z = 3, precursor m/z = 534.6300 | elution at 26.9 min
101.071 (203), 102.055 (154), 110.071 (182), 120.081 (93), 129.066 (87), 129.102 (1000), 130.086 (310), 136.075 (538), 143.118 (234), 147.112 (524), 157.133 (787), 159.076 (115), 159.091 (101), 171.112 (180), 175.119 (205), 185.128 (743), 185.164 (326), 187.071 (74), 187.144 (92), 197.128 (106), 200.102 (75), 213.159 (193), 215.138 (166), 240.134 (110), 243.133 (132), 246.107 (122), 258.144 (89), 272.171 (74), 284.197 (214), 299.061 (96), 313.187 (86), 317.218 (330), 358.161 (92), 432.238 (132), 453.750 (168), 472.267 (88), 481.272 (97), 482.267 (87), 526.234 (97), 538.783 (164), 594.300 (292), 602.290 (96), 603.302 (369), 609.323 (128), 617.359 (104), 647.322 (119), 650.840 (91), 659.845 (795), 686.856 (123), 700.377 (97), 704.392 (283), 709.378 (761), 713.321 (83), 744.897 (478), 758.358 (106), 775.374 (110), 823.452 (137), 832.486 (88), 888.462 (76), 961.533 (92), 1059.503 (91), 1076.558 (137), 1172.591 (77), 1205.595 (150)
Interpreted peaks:
147.112,y1 +K
317.218,y3 +GI
617.359,y6 +GKD
704.392,y7 +S
832.486,y8 +K
961.533,y9 +E
481.272,y9 2+
1076.558,y10 +D
538.783,y10 2+
1205.595,y11 +E
603.302,y11 2+
659.845,y12 2+ +L
709.378,y13 2+ +V
744.897,y14 2+ +A
185.128,b2 +LA
284.197,b3 +V
129.102,y1-H2O
130.086,y1-NH3
472.267,y9-H2O 2+
594.300,y11-H2O 2+
650.840,y12-H2O 2+
700.377,y13-H2O 2+
157.133,a2
143.118,int AV-CO
171.112,int AV
185.164,int VL-CO
213.159,int VL
215.138,int LE-CO
240.134,int EK-H2O
243.133,int LE
258.144,int EK
358.161,int LED
102.055,Imm-E
Call: LAVLEDEKSGKDGIK
Conf.: 0.99
PTMs: none | Chemical formula: C69H120N18O25 | Precursor error: +0.6 ppm | Intensity explained: 71% | Species: Homo sapiens | Residues the ladder does not order: G10-D12, G13-I14

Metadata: The biological source of the sample is Homo sapiens. Conditions of this sample: material: ejaculated spermatozoa. Proteolytic enzyme: trypsin. Fragmentation = HCD.